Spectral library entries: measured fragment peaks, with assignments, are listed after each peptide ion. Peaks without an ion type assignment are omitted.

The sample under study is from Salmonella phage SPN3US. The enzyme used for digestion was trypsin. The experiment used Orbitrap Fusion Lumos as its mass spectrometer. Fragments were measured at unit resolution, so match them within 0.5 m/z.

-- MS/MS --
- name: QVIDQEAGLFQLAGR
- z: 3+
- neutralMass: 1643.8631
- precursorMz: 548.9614
Ion m/z & Int. & assignment \\
120.1 & 100 & imm. F \\
175.1 & 31 & y1 \\
200.2 & 63 & a2 \\
228.2 & 63 & b2 \\
303.2 & 43 & y3 \\
346.2 & 30 & y6^2 \\
393.0 & 30 & b7^2 \\
416.3 & 58 & y4 \\
531.2 & 51 & y10^2 \\
544.3 & 58 & y5 \\
691.3 & 69 & y6 \\
861.4 & 67 & y8 \\
862.4 & 28 & y8 13C \\
ID confidence: near certain, 99%

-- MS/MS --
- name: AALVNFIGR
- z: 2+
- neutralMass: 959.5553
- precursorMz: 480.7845
Ion m/z & Int. & assignment \\
115.2 & 13 & a2 \\
143.1 & 15 & b2 \\
157.2 & 4 & y1-H2O \\
175.1 & 6 & y1 \\
232.2 & 10 & y2 \\
256.1 & 33 & b3 \\
345.2 & 12 & y3 \\
355.2 & 2 & b4 \\
492.3 & 21 & y4 \\
589.3 & 9 & y5-NH3 \\
606.3 & 100 & y5 \\
607.2 & 5 & y5 13C \\
688.3 & 2 & y6-NH3 \\
705.4 & 66 & y6 \\
706.3 & 4 & y6 13C \\
818.5 & 25 & y7 \\
819.4 & 2 & y7 13C \\
889.5 & 3 & y8 \\
ID confidence: near certain, 99%